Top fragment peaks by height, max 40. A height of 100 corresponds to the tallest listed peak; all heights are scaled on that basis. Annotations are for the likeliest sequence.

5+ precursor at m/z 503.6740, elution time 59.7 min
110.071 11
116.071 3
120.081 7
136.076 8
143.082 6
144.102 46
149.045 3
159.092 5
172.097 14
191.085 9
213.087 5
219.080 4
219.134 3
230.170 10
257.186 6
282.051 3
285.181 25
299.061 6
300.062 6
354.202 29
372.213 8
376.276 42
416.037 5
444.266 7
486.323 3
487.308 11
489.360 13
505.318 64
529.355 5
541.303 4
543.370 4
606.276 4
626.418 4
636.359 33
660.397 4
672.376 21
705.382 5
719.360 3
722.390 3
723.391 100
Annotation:
y1 +K[TMT6plex]	376.276
y2 +L	489.360
y3 +H	626.418
y7++	541.303
b2 +[TMT6plex]-VD	444.266
b4 +ID	672.376
a3	529.355
imm. H	110.071
imm. W	159.092
cleaved tag	230.170
Peptide: [TMT6plex]-VDIDVPDVDVHGPDWHLK[TMT6plex] - 90%
Modified residues: a TMT 6/10/11-plex tag on the N-terminus and a TMT 6/10/11-plex tag on K18; Theoretical neutral mass: 2513.3320 Da; Explained intensity: 22%; Backbone bonds with an ion: 6 of 17; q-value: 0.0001; Species: Mus musculus; Measured neutral mass: 2513.334 Da; Order not shown by the fragments: V1-D2, I3-D4, V5-H11, G12-W15

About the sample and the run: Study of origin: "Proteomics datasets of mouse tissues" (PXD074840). organism=Mus musculus. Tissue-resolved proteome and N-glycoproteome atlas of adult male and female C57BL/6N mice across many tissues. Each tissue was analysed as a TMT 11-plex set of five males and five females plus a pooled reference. Conditions of this sample: strain: C57BL/6N; sex: male and female mixed in TMT set. Proteins were digested with trypsin. The instrument was Orbitrap Exploris 240, and the fragmentation method was HCD.